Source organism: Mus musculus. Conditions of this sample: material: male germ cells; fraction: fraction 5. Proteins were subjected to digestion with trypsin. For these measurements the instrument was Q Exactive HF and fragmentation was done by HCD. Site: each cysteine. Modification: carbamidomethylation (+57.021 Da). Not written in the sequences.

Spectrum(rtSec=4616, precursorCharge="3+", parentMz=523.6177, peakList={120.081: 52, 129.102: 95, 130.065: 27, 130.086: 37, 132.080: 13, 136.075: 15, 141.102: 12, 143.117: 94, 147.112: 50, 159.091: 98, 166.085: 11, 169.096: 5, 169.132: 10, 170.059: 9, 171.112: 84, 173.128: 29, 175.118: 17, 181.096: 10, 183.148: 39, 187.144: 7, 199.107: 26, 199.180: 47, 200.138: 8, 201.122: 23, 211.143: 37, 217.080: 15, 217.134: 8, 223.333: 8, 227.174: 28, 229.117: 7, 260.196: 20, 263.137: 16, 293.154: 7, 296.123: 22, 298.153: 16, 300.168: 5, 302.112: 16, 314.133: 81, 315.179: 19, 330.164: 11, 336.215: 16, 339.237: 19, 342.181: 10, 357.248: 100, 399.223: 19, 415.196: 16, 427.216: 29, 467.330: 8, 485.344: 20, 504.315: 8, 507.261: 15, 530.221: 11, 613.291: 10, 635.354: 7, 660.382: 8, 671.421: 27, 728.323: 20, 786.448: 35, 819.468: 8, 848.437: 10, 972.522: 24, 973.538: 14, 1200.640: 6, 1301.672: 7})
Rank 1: VAPTDLWDWKPLK
Reliability: high
Formula: C76H113N17O19; Theoretical neutral mass: 1567.8399 Da; Precursor error: -5.5 ppm; Matched intensity: 59%; Observed mass: 1567.831 Da; Specificity: one end was not made by the enzyme
Peak assignments: 129.10 (y1-H2O), 130.09 (y1-NH3), 143.12 (a2), 147.11 (y1), 159.09 (imm(W)), 171.11 (b2), 260.20 (y2), 296.12 (int. PTD-H2O), 314.13 (int. PTD), 330.16 (int. TDL), 336.22 (y5²⁺), 339.24 (y3-H2O), 357.25 (y3), 415.20 (int. DLW), 427.22 (int. PTDL), 467.33 (y4-H2O), 485.34 (y4), 530.22 (int. DLWD), 613.29 (int. PTDLW), 671.42 (y5), 728.32 (int. PTDLWD), 786.45 (y6), 972.52 (y7), 1200.64 (y9), 1301.67 (y10)